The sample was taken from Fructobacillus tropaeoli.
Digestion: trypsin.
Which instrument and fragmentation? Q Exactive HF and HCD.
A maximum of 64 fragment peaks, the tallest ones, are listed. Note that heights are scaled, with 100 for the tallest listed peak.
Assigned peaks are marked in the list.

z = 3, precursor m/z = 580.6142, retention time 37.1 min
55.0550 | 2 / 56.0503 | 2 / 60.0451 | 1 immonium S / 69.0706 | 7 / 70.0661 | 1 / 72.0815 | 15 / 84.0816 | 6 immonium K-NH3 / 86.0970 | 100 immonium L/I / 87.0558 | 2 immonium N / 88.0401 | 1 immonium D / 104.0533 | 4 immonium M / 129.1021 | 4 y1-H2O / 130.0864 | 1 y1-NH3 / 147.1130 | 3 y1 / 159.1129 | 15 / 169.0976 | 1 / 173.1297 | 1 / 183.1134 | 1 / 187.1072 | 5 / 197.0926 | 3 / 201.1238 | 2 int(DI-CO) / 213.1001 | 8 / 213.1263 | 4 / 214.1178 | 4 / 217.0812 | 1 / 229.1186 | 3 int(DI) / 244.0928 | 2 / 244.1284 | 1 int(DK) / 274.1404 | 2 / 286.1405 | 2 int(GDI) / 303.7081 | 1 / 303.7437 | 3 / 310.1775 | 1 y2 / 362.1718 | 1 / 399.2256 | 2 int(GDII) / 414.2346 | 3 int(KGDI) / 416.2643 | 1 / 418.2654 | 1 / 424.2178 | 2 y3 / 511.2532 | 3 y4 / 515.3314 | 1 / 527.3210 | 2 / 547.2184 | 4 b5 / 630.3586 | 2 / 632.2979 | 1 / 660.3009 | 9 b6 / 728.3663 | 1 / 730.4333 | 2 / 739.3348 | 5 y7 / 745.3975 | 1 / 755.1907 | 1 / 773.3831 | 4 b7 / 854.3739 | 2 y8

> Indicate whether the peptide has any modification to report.
No reportable modification.

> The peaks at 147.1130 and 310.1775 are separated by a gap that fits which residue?
Delta = 163.0645; match: tyrosine (Y) (residue mass 163.0633).

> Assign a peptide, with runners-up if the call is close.
MDKGDIIIDGGNSNYK 99%